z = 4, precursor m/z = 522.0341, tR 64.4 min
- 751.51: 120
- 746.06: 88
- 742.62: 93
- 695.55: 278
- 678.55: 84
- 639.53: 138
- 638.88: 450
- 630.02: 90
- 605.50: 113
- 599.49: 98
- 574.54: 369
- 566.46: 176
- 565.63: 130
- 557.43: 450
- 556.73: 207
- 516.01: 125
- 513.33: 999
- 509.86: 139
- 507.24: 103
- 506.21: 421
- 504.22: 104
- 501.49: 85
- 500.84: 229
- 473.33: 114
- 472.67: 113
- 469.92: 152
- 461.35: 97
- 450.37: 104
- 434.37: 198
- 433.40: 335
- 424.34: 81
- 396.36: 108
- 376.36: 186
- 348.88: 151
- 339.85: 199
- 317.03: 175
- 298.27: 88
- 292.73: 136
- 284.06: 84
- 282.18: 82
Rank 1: [+229.1629]-GHNGTIEFTSLDAHK[+229.1629]
Confidence in the match: near certain
Modified residues: a TMT 6/10/11-plex tag on the N-terminus and a TMT 6/10/11-plex tag on K15
Molecular formula: C86[13C]8H147N23[15N]2O28
Calculated monoisotopic mass: 2084.1056 Da
Share of listed intensity explained: 43%
Bonds covered: 9 of 14
Species: Homo sapiens
Precursor neutral mass: 2084.107 Da
Ion assignments:
ion	m/z
y1	376.36
y2	513.33
y7 2+	500.84
y8 2+	574.54
y9 2+	638.88
y10 2+	695.55
y11 2+	746.06
b2	424.34
b4 2+	298.27
b5 2+	348.88
b7 2+	469.92
b12 2+	751.51

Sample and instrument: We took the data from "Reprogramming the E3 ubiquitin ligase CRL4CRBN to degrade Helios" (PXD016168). Sample source (organism): Homo sapiens. The study develops small-molecule molecular glues that reprogram the CRL4-CRBN E3 ligase to degrade the Treg transcription factor Helios. Global proteomics in Jurkat cells treated with DMSO (triplicate) or 1 µM of compound ALV1 or ALV2 for 4 hours assesses degradation selectivity, with all conditions multiplexed in one TMT 11-plex pool analysed as 24 fractions. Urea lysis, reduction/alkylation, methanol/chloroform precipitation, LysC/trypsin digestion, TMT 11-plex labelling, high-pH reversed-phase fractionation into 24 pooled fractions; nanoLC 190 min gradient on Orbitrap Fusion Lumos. Recorded for this sample: run type: fraction series; strain: Jurkat; material: cells; health: T-cell acute lymphoblastic leukemia cell line; time: 4 hours; tmt channels: vehicle (DMSO) x3, ALV1 1 µM, ALV2 1 µM; fraction: 20. Enzymatic digestion was performed using trypsin. For these measurements the instrument was Orbitrap Fusion Lumos and fragmentation was done by CID. MS2 resolution: low (0.5 m/z tolerance).